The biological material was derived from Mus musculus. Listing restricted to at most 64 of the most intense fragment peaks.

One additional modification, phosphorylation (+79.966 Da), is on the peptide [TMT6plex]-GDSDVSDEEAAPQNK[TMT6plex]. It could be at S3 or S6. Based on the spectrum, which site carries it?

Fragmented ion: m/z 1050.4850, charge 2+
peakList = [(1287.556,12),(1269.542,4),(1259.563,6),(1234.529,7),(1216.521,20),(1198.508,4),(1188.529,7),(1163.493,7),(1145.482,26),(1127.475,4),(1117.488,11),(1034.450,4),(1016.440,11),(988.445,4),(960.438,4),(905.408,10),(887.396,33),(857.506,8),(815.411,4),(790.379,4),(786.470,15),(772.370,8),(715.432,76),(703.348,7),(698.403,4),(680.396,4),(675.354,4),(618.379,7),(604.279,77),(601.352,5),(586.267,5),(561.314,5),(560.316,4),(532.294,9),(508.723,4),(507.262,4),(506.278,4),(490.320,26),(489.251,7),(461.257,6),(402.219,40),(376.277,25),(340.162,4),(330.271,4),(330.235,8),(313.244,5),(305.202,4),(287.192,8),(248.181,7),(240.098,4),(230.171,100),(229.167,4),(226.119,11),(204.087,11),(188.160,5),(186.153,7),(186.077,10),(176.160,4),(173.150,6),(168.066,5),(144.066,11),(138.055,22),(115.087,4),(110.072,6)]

The ions b3 at 489.251, b4 at 604.279 and b5 at 703.348 fit S6 and not S3. The modification lies on S6, hence [TMT6plex]-GDSDVS[Phospho]DEEAAPQNK[TMT6plex].

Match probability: 0.99
Explained peaks: 230.171 -> tag ion | 604.279 -> b4 | 715.432 -> y4 | 402.219 -> b2 | 887.396 -> b7-H3PO4 | 490.320 -> y2 | 1145.482 -> b9-H3PO4 | 376.277 -> y1 | 1216.521 -> b10-H3PO4 | 786.470 -> y5 | 1287.556 -> b11-H3PO4 | 226.119 -> int PQ | 1016.440 -> b8-H3PO4 | 772.370 -> b6-H3PO4 | 857.506 -> y6 | 287.192 -> b1 | 703.348 -> b5 | 618.379 -> y3 | 489.251 -> b3 | 461.257 -> a3 | 601.352 -> y3-NH3 | 586.267 -> b4-H2O | 675.354 -> a5 | 698.403 -> y4-NH3 | 340.162 -> int PQN